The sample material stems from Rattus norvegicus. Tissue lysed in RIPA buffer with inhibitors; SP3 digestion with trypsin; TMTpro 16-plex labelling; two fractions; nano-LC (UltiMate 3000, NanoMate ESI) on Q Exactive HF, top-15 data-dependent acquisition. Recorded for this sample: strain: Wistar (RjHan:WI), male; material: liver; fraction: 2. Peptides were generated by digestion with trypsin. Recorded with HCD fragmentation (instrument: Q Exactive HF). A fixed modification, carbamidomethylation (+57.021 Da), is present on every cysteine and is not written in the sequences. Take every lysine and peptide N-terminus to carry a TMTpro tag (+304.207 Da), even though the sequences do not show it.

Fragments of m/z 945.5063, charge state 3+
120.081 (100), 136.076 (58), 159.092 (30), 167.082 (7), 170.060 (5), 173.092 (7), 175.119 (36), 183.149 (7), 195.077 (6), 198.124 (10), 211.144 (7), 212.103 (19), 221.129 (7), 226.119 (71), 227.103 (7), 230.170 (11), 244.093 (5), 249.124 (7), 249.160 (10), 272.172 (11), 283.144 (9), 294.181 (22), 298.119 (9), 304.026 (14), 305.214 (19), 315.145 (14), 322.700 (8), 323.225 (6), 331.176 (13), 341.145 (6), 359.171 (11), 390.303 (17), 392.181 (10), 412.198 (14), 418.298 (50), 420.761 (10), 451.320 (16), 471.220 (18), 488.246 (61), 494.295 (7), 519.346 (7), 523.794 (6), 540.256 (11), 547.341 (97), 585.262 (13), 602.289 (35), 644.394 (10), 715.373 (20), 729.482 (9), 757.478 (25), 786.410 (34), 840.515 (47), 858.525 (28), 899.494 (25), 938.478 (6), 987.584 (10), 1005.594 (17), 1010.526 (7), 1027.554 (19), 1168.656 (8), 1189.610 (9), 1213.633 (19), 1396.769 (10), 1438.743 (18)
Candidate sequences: {"IEPLTFYLDPQWQLALNPSER": 0.99}
Modifications: only the fixed ones
Matched intensity: 83%
Bond coverage: 16 of 20
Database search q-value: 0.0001
Protein match: Ectonucleotide pyrophosphatase/phosphodiesterase family member 1 (Enpp1, Q924C3)
Residues: 489-509
Fragment ions: 120.081 = imm. F, 136.076 = imm. Y, 159.092 = imm. W, 175.119 = y1, 183.149 = internal-PL-CO, 198.124 = internal-PQ-CO, 211.144 = internal-PL, 212.103 = internal-NP, 221.129 = internal-TF-CO, 226.119 = internal-PQ, 227.103 = internal-EP, 249.124 = internal-TF, 305.214 = cleaved tag, 315.145 = internal-QW, 341.145 = internal-DPQ, 390.303 = a1, 392.181 = internal-YLD, 412.198 = internal-PQW, 418.298 = b1, 471.220 = y4-NH3, 488.246 = y4, 519.346 = a2, 540.256 = internal-PQWQ, 547.341 = b2, 585.262 = y5-NH3, 602.289 = y5, 644.394 = b3, 715.373 = y6, 729.482 = a4, 757.478 = b4, 786.410 = y7, 840.515 = b5-H2O, 858.525 = b5, 899.494 = y8, 987.584 = b6-H2O, 1005.594 = b6, 1010.526 = y9-NH3, 1027.554 = y9, 1168.656 = b7, 1213.633 = y10, 1396.769 = b9, 1438.743 = y12